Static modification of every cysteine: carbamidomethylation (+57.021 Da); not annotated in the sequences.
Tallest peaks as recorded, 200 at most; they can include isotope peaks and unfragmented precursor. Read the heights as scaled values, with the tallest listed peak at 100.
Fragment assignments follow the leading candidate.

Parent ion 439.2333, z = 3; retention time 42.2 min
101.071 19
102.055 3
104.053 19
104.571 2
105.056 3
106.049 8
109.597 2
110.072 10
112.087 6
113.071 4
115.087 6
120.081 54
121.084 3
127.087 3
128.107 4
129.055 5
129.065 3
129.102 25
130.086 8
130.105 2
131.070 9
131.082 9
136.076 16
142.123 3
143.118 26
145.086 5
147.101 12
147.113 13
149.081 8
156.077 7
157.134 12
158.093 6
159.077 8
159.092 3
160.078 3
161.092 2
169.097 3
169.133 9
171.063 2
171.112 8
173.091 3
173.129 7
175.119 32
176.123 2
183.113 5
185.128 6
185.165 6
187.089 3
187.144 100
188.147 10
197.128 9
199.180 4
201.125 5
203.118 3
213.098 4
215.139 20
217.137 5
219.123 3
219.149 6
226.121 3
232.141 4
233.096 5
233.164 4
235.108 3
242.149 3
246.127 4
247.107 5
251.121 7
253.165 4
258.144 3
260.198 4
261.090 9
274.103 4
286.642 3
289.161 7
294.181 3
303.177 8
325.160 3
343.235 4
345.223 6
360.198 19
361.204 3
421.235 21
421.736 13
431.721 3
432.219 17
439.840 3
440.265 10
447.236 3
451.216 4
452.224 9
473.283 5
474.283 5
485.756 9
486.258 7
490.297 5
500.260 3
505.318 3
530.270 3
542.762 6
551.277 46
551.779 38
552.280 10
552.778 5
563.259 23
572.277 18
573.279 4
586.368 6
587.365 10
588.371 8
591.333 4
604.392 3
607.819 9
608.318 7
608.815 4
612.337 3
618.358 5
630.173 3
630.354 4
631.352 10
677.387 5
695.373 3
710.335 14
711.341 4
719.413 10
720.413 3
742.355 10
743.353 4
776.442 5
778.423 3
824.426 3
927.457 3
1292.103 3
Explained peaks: 102.06 [immonium E], 104.05 [immonium M], 105.06 [immonium M 13C], 112.09 [immonium R-NH3], 145.09 [y2²⁺], 158.09 [y1-NH3], 175.12 [y1], 176.12 [y1 13C], 187.14 [a2], 188.15 [a2 13C], 197.13 [b2-H2O], 215.14 [b2], 286.64 [y5²⁺], 289.16 [y2], 360.20 [y3], 361.20 [y3 13C], 421.24 [b7²⁺], 421.74 [b7²⁺ 13C], 485.76 [y8²⁺], 486.26 [y8²⁺ 13C], 542.76 [y9-NH3²⁺], 551.28 [y9²⁺], 551.78 [y9²⁺ 13C], 552.28 [y9²⁺ 13C2], 552.78 [y9²⁺ 13C3], 572.28 [y5], 573.28 [y5 13C], 607.82 [y10²⁺], 608.32 [y10²⁺ 13C], 608.82 [y10²⁺ 13C2], 824.43 [b7-NH3]
Plausible peptides:
#1 TLMELRPDANR - very high, 99%
Modifications: none
Chemical formula: C54H94N18O18S
Calculated monoisotopic mass: 1314.6714 Da
Mass error: +5.0 ppm
Backbone bonds with an ion: 8 of 10
Taxon: Chlamydomonas reinhardtii

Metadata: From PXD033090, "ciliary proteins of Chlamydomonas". Species sampled: Chlamydomonas reinhardtii. Conditions of this sample: strain: 21gr (CC-1690, mt+); genotype: wild type; material: cilia. The digestion used trypsin. Tandem mass spectra were obtained on Q Exactive HF by means of HCD fragmentation.